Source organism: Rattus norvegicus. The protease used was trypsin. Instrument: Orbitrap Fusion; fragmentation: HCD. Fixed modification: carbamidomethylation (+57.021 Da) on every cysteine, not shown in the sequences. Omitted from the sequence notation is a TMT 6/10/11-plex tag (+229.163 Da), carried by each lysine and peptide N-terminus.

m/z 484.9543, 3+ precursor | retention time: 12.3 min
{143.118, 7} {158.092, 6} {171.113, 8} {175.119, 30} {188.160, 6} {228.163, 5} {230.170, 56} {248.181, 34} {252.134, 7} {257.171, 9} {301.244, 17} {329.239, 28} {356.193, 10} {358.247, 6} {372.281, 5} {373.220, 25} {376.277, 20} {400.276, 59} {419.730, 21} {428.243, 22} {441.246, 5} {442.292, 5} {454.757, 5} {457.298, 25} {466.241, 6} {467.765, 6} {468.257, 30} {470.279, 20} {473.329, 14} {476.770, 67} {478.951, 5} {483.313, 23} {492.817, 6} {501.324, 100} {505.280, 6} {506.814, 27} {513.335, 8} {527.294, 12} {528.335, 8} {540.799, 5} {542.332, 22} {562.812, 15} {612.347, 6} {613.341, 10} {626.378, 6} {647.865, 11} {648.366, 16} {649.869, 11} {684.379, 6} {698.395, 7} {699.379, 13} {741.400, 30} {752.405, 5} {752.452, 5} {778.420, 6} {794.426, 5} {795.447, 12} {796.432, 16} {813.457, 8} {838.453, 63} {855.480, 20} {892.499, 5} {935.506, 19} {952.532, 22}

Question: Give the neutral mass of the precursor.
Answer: Neutral mass = 3 × (m/z − 1.00728) = 1451.841 Da.

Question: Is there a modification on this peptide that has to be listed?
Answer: No, none to report.

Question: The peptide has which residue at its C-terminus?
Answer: Arginine, i.e. R.

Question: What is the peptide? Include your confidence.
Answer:
#1 VATPPGATRPTR 0.99

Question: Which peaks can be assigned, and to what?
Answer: b3+ 501.324 | y9++ 476.770 | y8-NH3+ 838.453 | b2+ 400.276 | tag ion 230.170 | y1+ 175.119 | y9-NH3++ 468.257 | y7-NH3+ 741.400 | b1+ 329.239 | y3+ 373.220 | b3-H2O+ 483.313 | y8++ 428.243 | y9+ 952.532 | y8-NH3++ 419.730 | y8+ 855.480 | y9-NH3+ 935.506 | a1+ 301.244 | y11++ 562.812 | a3+ 473.329 | y10++ 527.294 | y3-NH3+ 356.193 | y5-NH3+ 613.341 | int(PPG) 252.134 | y9-H2O++ 467.765 | y1-NH3+ 158.092 | y6-NH3+ 684.379 | a2+ 372.281 | parent-H2O+++ 478.951 | b6+ 752.452

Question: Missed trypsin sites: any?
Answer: Zero.